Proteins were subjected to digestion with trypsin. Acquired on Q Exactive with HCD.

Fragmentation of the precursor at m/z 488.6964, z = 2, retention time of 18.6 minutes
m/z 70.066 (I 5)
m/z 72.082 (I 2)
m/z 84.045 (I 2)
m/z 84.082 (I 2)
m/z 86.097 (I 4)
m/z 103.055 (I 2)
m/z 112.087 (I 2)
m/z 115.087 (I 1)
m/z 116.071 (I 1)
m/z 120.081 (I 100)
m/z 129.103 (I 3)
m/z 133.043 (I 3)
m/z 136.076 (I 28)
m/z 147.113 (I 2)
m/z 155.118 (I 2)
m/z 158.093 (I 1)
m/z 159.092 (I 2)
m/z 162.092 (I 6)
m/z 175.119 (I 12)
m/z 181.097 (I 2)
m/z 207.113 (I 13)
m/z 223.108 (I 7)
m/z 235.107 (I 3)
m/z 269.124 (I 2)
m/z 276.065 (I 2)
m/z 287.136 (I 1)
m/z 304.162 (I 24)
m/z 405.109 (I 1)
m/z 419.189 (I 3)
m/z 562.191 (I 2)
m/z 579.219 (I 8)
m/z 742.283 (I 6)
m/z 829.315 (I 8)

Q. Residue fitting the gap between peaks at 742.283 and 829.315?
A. The match is serine (S): gap 87.032, residue mass 87.032.

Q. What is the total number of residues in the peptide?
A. Residue count: 7.

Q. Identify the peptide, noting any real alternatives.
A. FSYC(cam)DER
Est. probability: 0.99

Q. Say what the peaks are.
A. 175.119 (y1); 304.162 (y2); 419.189 (y3); 579.219 (y4); 742.283 (y5); 829.315 (y6); 235.107 (b2); 158.093 (y1-NH3); 287.136 (y2-NH3); 562.191 (y4-NH3); 207.113 (a2); 276.065 (C(cam)D internal); 405.109 (C(cam)DE internal); 84.045 (Imm-E-H2O); 112.087 (Imm-R-NH3); 120.081 (Imm-F); 133.043 (Imm-C(cam)); 136.076 (Imm-Y)

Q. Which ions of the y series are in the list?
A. y1, y2, y3, y4, y5 and y6.

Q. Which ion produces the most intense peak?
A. That peak, m/z 120.081, is Imm-F: the immonium ion of phenylalanine.